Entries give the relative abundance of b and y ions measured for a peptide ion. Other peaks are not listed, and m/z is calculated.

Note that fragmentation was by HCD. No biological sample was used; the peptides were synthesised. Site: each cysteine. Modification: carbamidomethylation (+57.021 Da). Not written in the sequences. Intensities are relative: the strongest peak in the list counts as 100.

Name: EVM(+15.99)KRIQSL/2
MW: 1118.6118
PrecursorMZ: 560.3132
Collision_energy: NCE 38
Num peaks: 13
132.102 45 y1
219.134 59 y2
229.118 39 b2
372.740 11 y6²⁺
376.154 7 b3
446.258 30 y7²⁺
494.766 20 b8²⁺
495.792 14 y8²⁺
616.378 70 y5
660.350 11 b5
744.473 100 y6
891.508 52 y7
901.492 9 b7

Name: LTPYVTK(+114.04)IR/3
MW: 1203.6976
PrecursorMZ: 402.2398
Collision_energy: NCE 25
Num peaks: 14
175.119 7 y1
215.139 36 b2
288.203 15 y2
312.192 12 b3
316.198 5 y4²⁺
365.732 2 y5²⁺
447.264 4 y6²⁺
475.255 3 b4
495.790 100 y7²⁺
530.341 15 y3
546.314 8 y8²⁺
631.389 50 y4
730.457 59 y5
893.520 30 y6

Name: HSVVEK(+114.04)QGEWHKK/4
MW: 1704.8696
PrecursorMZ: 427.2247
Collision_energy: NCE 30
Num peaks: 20
147.113 26 y1
206.637 6 y3²⁺
225.098 57 b2
275.208 28 y2
299.677 30 y4²⁺
324.167 100 b3
392.709 64 y6²⁺
397.711 8 b6²⁺
412.267 31 y3
423.235 80 b4
456.738 28 y7²⁺
461.741 4 b7²⁺
552.278 38 b5
577.807 19 y8²⁺
598.346 19 y4
642.328 18 y9²⁺
691.862 7 y10²⁺
727.389 6 y5
784.410 26 y6
912.469 13 y7

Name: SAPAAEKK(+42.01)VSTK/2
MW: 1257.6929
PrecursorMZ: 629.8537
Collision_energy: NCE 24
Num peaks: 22
147.113 2 y1
159.076 2 b2
248.160 2 y2
256.129 1 b3
327.166 1 b4
335.193 4 y3
398.203 1 b5
434.261 1 y4
466.774 1 y8²⁺
527.246 2 b6
550.819 100 y10²⁺
586.338 2 y11²⁺
604.366 2 y5
732.461 3 y6
825.446 1 b8
861.504 3 y7
924.515 4 b9
932.541 4 y8
1003.578 2 y9
1011.547 2 b10
1100.631 4 y10
1112.595 2 b11

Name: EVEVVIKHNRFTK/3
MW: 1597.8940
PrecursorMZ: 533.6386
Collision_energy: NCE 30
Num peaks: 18
147.113 7 y1
229.118 13 b2
248.160 2 y2
358.161 3 b3
401.720 8 y6²⁺
457.229 1 b4
465.767 17 y7²⁺
522.309 39 y8²⁺
551.330 1 y4
571.843 74 y9²⁺
621.378 50 y10²⁺
665.373 6 y5
685.899 100 y11²⁺
726.902 3 b12²⁺
735.433 6 y12²⁺
802.432 14 y6
930.527 4 y7
1043.611 2 y8

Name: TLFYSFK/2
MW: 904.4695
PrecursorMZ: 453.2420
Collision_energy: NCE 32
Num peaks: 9
147.113 14 y1
215.139 26 b2
294.181 25 y2
346.176 2 y5²⁺
362.207 1 b3
381.213 41 y3
544.277 30 y4
691.345 100 y5
804.429 8 y6

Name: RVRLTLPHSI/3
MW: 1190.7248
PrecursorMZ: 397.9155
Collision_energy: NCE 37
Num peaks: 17
110.071 100 imm. H
132.102 25 y1
206.643 14 b3²⁺
219.134 17 y2
256.177 4 b2
263.185 3 b4²⁺
313.708 45 b5²⁺
370.250 90 b6²⁺
412.278 2 b3
418.777 61 b7²⁺
453.246 2 y4
487.306 9 b8²⁺
525.362 2 b4
530.822 1 b9²⁺
626.410 5 b5
739.494 6 b6
836.547 7 b7

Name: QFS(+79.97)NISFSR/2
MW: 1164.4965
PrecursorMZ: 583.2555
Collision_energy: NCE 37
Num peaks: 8
175.119 21 y1
262.151 19 y2
276.134 2 b2
305.171 1 y5²⁺
409.219 25 y3
496.251 100 y4
609.336 26 y5
723.378 18 y6

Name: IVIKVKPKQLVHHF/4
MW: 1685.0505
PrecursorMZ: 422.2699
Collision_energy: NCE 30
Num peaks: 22
166.086 12 y1
213.160 39 b2
303.145 65 y2
341.255 11 b6²⁺
440.204 30 y3
454.279 33 y11³⁺
454.339 4 b4
454.759 4 y7²⁺
491.973 63 y12³⁺
503.285 43 y8²⁺
517.858 4 b9²⁺
524.996 66 y13³⁺
539.273 17 y4
567.333 29 y9²⁺
574.400 4 b10²⁺
616.867 63 y10²⁺
652.357 16 y5
680.914 100 y11²⁺
692.464 6 b12²⁺
737.456 20 y12²⁺
780.415 7 y6
1005.563 30 y8

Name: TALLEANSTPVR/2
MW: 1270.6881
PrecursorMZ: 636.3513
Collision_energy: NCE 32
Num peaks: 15
173.092 64 b2
175.119 13 y1
286.176 68 b3
371.240 24 y3
399.260 7 b4
472.288 13 y4
493.767 1 y9²⁺
528.303 3 b5
550.309 1 y10²⁺
559.320 21 y5
673.363 37 y6
744.400 76 y7
873.442 100 y8
986.527 57 y9
1099.611 13 y10

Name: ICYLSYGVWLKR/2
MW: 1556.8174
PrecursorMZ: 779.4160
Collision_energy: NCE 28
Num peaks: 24
175.119 16 y1
274.122 80 b2
303.214 9 y2
416.298 8 y3
437.185 68 b3
504.785 4 y8²⁺
550.269 9 b4
561.327 5 y9²⁺
602.377 21 y4
637.301 4 b5
642.859 30 y10²⁺
701.446 7 y5
722.874 73 y11²⁺
758.467 55 y6
800.365 1 b6
857.386 2 b7
921.531 45 y7
956.455 3 b8
1008.562 100 y8
1121.647 52 y9
1142.534 3 b9
1255.618 1 b10
1284.710 84 y10
1444.741 6 y11

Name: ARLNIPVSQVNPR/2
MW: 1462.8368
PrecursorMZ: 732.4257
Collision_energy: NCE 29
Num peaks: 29
175.119 8 y1
228.146 15 b2
272.172 25 y2
333.208 4 b6²⁺
341.230 4 b3
382.742 4 b7²⁺
386.215 8 y3
426.259 2 b8²⁺
448.751 5 y8²⁺
455.272 8 b4
485.283 4 y4
490.288 2 b9²⁺
539.822 4 b10²⁺
568.357 21 b5
596.844 3 b11²⁺
613.342 4 y5
696.907 3 y12²⁺
700.374 10 y6
764.478 10 b7
799.442 3 y7
851.510 4 b8
896.495 100 y8
979.568 11 b9
1009.579 8 y9
1078.637 10 b10
1123.622 9 y10
1192.680 30 b11
1236.706 27 y11
1289.732 4 b12